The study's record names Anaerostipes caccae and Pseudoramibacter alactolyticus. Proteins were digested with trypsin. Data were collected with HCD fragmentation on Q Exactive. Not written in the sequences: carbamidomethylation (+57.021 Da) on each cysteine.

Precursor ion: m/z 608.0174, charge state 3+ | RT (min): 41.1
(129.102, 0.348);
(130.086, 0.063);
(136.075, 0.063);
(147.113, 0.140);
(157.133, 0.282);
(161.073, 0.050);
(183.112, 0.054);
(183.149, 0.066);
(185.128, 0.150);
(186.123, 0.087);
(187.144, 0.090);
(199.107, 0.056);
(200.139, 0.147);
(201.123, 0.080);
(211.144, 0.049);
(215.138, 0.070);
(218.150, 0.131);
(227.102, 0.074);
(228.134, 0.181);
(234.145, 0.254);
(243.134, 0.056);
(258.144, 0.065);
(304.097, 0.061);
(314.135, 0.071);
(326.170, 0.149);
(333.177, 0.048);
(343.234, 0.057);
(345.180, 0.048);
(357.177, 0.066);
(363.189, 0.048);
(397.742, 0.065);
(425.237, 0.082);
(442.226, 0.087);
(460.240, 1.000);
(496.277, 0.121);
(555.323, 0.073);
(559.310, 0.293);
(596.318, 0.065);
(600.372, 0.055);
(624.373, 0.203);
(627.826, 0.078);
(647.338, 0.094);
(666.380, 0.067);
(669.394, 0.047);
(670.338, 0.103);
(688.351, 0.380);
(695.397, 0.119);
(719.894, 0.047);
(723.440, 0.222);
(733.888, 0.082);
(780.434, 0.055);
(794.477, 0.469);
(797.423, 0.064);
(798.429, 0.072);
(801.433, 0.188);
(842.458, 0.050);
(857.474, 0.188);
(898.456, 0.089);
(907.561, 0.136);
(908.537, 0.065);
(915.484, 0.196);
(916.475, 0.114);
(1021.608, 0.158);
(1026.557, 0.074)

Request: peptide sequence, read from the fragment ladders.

The neutral mass is 1821.030 Da for the 3+ precursor at m/z 608.0174.

y ions in order from the C-terminus, measured from water plus a proton (19.018):
y1 147.113: +128.095 = K
y2 234.145: +87.032 = S
y3 363.189: +129.044 = E
y4 460.240: +97.051 = P
y5 559.310: +99.070 = V
y6 688.351: +129.041 = E
y7 801.433: +113.082 = L/I
y8 915.484: +114.051 = N
Last y -> MH+ (whole peptide): 906.55 = a stretch of undetermined residues

The b ladder begins at 1.007 (a proton) and is read from the N-terminus:
b(n) 624.373: +623.366 = a stretch of undetermined residues
b(n) 723.440: +99.067 = V
b(n) 794.477: +71.037 = A
b(n) 907.561: +113.084 = L/I
b(n) 1021.608: +114.047 = N

Reading, N- to C-terminus: <623.366>VALNLEVPESK (unresolved stretches are given as masses). Read L as L or I.

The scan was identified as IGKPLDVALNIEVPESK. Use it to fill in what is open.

The gap of 623.366 is IGKPLD, calculated 623.364.
Total: 1821.025 Da calculated, 1821.030 Da from the precursor.

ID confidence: near certain, 99%
Peak identities: 129.10 is y1-H2O | 130.09 is y1-NH3 | 147.11 is y1 | 157.13 is int AL-CO | 183.15 is int PL-CO | 185.13 is int AL | 186.12 is int GK | 199.11 is int PE-CO | 200.14 is int LN-CO | 211.14 is int PL | 215.14 is int IE-CO | 227.10 is int PE | 228.13 is int LN | 234.15 is y2 | 243.13 is int IE | 314.14 is int PES | 326.17 is int PLD | 345.18 is y3-H2O | 357.18 is int NIE | 363.19 is y3 | 397.74 is b8²⁺ | 425.24 is int PLDV | 442.23 is y4-H2O | 460.24 is y4 | 496.28 is int PLDVA | 559.31 is y5 | 624.37 is b6 | 670.34 is y6-H2O | 688.35 is y6 | 723.44 is b7 | 794.48 is b8 | 801.43 is y7 | 898.46 is y8-NH3 | 907.56 is b9 | 915.48 is y8 | 1021.61 is b10